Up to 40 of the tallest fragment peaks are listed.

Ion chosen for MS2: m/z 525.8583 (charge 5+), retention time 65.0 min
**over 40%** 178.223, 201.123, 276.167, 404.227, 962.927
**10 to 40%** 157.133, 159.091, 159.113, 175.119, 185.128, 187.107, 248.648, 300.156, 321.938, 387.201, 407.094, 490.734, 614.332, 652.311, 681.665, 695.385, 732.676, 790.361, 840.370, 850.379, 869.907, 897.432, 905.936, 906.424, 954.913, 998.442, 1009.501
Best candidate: IADLGNAC(cam)WVHK(gg)HFTEDIQTR (90%)
Cleavages seen: 7 of 20
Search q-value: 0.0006
Order not shown by the fragments: I1-A2, L4-C8, W9-H13, F14-I18
Peak identities:
y1: 175.119
y2: 276.167
y3: 404.227
y8: 1009.501
y13++: 905.936
b2: 185.128
b3: 300.156
y3-NH3: 387.201
y5-H2O: 614.332
y13-NH3++: 897.432
a2: 157.133
imm W: 159.091

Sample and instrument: Organism of origin: Homo sapiens. The sample: strain: HEK293T; material: cells; genotype: mysterin RING finger and RZ finger mutant (H4014N/H4509A) overexpression; extract: K-ε-GG ubiquitin remnant peptide enrichment. Protein cleavage by trypsin. Acquired on Orbitrap Fusion Lumos with HCD.